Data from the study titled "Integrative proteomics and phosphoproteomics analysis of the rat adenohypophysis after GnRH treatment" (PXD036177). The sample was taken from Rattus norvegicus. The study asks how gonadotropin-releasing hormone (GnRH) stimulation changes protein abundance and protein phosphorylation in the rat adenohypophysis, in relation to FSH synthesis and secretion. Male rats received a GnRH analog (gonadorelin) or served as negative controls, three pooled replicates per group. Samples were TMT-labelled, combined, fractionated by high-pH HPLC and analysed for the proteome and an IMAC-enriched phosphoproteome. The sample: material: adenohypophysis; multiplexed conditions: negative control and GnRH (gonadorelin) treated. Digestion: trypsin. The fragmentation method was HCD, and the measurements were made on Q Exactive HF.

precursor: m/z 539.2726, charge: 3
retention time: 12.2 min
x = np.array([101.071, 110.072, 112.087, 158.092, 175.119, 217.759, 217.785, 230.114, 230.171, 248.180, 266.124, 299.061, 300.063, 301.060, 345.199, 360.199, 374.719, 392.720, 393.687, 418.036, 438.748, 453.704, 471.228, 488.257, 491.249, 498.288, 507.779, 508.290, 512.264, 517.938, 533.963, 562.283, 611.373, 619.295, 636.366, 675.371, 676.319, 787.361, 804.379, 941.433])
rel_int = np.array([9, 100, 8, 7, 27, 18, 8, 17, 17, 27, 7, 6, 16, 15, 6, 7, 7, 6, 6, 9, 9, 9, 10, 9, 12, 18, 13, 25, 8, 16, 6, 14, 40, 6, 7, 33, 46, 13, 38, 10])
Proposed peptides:
1) [+229.1629]-M[+15.9949]NALHQGMQANR	0.99
Calculated monoisotopic mass: 1614.7922 Da
Intensity explained: 67%
Bonds covered: 9 of 11
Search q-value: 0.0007
Source protein: Glucose-6-phosphate 1-dehydrogenase (G6pdx, P05370)
Location: 125-136
Precursor neutral mass: 1614.796 Da
Specificity: one end was not made by the enzyme
Order taken from the database: M1-N2, A10-N11
Annotated peaks: 101.071 -> immonium Q, 110.072 -> immonium H, 112.087 -> immonium R-NH3, 158.092 -> y(1)-NH3, 175.119 -> y(1), 230.171 -> tag ion, 266.124 -> int HQ, 360.199 -> y(3), 471.228 -> y(8)++, 488.257 -> y(4), 491.249 -> b(2), 498.288 -> b(3)-CH4SO, 517.938 -> precursor-CH4SO+++, 562.283 -> b(3), 611.373 -> b(4)-CH4SO, 619.295 -> y(5), 675.371 -> b(4), 676.319 -> y(6), 787.361 -> y(7)-NH3, 804.379 -> y(7), 941.433 -> y(8)